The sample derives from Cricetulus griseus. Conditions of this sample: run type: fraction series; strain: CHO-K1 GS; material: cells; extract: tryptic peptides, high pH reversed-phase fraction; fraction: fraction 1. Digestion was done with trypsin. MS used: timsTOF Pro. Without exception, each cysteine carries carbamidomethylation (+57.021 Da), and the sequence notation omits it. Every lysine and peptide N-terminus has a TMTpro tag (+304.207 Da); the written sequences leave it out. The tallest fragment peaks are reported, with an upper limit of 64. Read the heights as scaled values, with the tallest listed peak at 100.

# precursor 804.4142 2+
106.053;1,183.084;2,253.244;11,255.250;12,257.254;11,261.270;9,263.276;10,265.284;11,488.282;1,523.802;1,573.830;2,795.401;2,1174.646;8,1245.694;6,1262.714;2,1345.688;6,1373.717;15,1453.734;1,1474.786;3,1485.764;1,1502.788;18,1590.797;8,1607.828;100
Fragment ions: 488.282 = b_6 2+, 523.802 = b_7 2+, 1174.646 = b_8, 1245.694 = b_9, 1485.764 = b_11-NH3, 1502.788 = b_11, 1607.828 = p
Possible peptides:
* RTGQEVAQAQES: good
Modified residues: only the fixed ones; Formula: C59[13C]7H111N19[15N]2O25; Calculated monoisotopic mass: 1606.8236 Da; Precursor error: -6.0 ppm; From protein: Protein FAM107B (Fam107b, G3GVR4); Location: 150-161